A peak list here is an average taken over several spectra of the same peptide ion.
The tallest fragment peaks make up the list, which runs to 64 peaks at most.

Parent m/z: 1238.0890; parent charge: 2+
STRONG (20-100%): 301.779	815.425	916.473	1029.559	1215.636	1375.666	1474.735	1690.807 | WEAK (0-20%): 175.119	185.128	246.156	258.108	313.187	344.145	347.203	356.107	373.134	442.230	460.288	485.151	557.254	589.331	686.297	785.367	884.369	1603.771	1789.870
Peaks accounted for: 175.119: y1 +R | 246.156: y2 +A | 347.203: y3 +T | 460.288: y4 +I | 589.331: y5 +E | 815.425: y7 +PE | 916.473: y8 +T | 1029.559: y9 +L | 1215.636: y10 +W | 1375.666: y11 +C(+57.02) | 1474.735: y12 +V | 1603.771: y13 +E | 1690.807: y14 +S | 1789.870: y15 +V | 185.128: b2 +AL | 313.187: b3 +Q | 442.230: b4 +E | 557.254: b5 +D | 686.297: b6 +E | 785.367: b7 +V | 258.108: QE internal | 344.145: DEV internal | 373.134: QED internal
Proposed peptide: ALQEDEVSEVC(+57.02)WLTPEEITAR
Estimated confidence: high, 99%
Modified residues: carbamidomethylation on C11; Calculated mass: 2474.1635 Da; Cleavages seen: 18 of 20; Protein match: Uncharacterized Nudix hydrolase YfcD (yfcD, P65556); Stretches of unproven order: A1-L2, P15-E16

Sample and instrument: Taxon: Escherichia coli. Fragmentation | HCD.